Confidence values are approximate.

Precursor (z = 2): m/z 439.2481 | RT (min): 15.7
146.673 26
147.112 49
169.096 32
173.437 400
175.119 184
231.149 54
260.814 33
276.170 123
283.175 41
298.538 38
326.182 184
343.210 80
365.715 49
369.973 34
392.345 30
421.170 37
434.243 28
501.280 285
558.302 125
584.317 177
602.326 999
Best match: FKTGTPAR
Probability correct: 99%
Modifications: none; Monoisotopic mass: 876.4818 Da; Precursor error: -0.1 ppm; Backbone bonds with an ion: 6 of 7; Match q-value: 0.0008; Protein: tRNA uridine 5-carboxymethylaminomethyl modification enzyme MnmG (mnmG, Q181S8); Order not fixed by the main ion series: P6-A7
Interpreted peaks: int. PA at 169.096 | y1 at 175.119 | b2 at 276.170 | y3-NH3 at 326.182 | y3 at 343.210 | y7^2 at 365.715 | b4 at 434.243 | y5 at 501.280 | y6-H2O at 584.317 | y6 at 602.326

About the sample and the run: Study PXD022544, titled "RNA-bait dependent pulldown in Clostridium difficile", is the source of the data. Taxon: Clostridioides difficile 630. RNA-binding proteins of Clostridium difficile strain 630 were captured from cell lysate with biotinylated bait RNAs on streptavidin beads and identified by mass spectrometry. Conditions of this sample: strain: 630; material: cell lysate; extract: RNA-bait pull-down eluate (streptavidin beads). Digested with trypsin. For these measurements the instrument was Orbitrap Fusion and fragmentation was done by HCD.